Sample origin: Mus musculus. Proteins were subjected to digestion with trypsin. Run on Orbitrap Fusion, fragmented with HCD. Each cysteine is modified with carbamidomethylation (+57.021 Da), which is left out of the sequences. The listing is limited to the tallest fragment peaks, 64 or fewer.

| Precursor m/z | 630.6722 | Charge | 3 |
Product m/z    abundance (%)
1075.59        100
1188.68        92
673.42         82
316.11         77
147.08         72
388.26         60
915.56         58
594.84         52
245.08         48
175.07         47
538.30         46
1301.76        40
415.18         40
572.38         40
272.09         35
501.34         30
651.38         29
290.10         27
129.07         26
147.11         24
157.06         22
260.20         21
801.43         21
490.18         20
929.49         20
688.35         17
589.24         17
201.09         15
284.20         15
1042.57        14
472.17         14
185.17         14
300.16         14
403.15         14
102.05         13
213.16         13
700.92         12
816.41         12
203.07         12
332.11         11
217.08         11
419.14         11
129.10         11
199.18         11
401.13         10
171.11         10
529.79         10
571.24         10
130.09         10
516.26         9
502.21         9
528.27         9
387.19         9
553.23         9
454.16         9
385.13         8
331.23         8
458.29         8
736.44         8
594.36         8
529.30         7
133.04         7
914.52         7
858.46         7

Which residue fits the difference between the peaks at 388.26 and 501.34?
The observed gap, 113.08, agrees with the residue mass of leucine or isoleucine (L/I), 113.08.

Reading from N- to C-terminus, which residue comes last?
It is lysine (K).

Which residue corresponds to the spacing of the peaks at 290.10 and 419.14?
The gap is 129.04, which matches glutamate (E), residue mass 129.04.

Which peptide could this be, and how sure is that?
#1 SSDEAVILCK(+114.04)TAIGALK (prob. 99%)

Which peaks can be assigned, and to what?
1075.59 is y9, 1188.68 is y10, 673.42 is y7, 316.11 is internal DEA, 147.08 is a2, 388.26 is y4, 915.56 is y8, 594.84 is y10^2, 245.08 is internal DE, 175.07 is b2, 538.30 is y9^2, 1301.76 is y11, 415.18 is internal DEAV, 572.38 is y6, 272.09 is b3-H2O, 501.34 is y5, 651.38 is y11^2, 290.10 is b3, 129.07 is internal GA, 147.11 is y1, 157.06 is b2-H2O, 260.20 is y2, 490.18 is b5, 589.24 is b6, 201.09 is internal EA, 284.20 is internal AVI, 472.17 is b5-H2O, 185.17 is internal VI-CO, 300.16 is internal EAV, 403.15 is internal SDEA, 102.05 is Imm-E, 213.16 is internal VI, 700.92 is y12^2, 203.07 is internal SD, 332.11 is internal SDE, 217.08 is internal DE-CO, 419.14 is b4, 129.10 is y1-H2O, 401.13 is b4-H2O, 171.11 is internal AV, 529.79 is y9-NH3^2, 571.24 is b6-H2O, 130.09 is y1-NH3, 516.26 is internal LCK(+114.04), 331.23 is y3, 458.29 is y8^2, 736.44 is y13^2, 529.30 is y9-H2O^2, 133.04 is Imm-C(cam)

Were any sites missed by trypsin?
No.

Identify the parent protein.
26S proteasome non-ATPase regulatory subunit 13 (Psmd13, Q9WVJ2), residues 106 to 122.

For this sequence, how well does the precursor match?
The theoretical m/z is 630.6715, which gives an error of +1.0 ppm.

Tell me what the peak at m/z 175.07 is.
Ion b2 is the peak at m/z 175.07: the first 2 residues (SS), charge 1+.